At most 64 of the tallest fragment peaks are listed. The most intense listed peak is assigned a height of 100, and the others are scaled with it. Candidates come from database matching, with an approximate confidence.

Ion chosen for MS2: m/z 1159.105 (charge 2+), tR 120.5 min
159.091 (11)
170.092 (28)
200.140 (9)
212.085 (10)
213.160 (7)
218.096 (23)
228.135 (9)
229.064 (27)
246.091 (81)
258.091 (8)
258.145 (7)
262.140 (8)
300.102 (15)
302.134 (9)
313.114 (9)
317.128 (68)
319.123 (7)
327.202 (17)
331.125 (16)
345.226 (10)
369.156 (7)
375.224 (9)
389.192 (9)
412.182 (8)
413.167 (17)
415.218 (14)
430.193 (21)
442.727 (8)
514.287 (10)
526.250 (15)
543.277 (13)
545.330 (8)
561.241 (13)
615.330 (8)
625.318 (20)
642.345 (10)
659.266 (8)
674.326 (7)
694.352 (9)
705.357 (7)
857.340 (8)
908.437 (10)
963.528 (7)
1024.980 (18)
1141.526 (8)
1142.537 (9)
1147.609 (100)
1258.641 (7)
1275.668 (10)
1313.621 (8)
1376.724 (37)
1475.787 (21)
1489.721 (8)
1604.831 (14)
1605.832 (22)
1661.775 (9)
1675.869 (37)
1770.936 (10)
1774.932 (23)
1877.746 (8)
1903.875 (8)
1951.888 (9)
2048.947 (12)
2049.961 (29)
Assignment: QSDVIVAEVTQPSLGVGYELGR, 99%
Molecular formula: C101H165N27O35 | Calculated monoisotopic mass: 2316.1961 Da | Explained intensity: 47% | Bond coverage: 12 of 21 | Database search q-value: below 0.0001 | Source protein: 2'-deoxynucleoside 5'-phosphate N-hydrolase 1 (DNPH1, A0A8P4K0T0) | Taxon: Dicentrarchus labrax | Neutral mass: 2316.195 Da | Stretches of unproven order: Q1-D3, P12-S13, L14-V16, G17-E19, L20-R22
Annotated peaks:
345.226: y3
694.352: y6
963.528: y9
1147.609: y11
1275.668: y12
1376.724: y13
1475.787: y14
1604.831: y15
1675.869: y16
1774.932: y17
331.125: b3
430.193: b4
543.277: b5
642.345: b6
1258.641: y12-NH3
313.114: b3-H2O
412.182: b4-H2O
413.167: b4-NH3
526.250: b5-NH3
625.318: b6-NH3
213.160: internal VI
258.145: internal SLG
302.134: internal SDV
327.202: internal LGVG
415.218: internal SDVI
1605.832: y15 isotope

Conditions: Taxonomy: Dicentrarchus labrax. Recorded for this sample: material: liver; time: 85 days of feeding. Peptides were generated by digestion with trypsin. What were the spectra measured on? Q Exactive.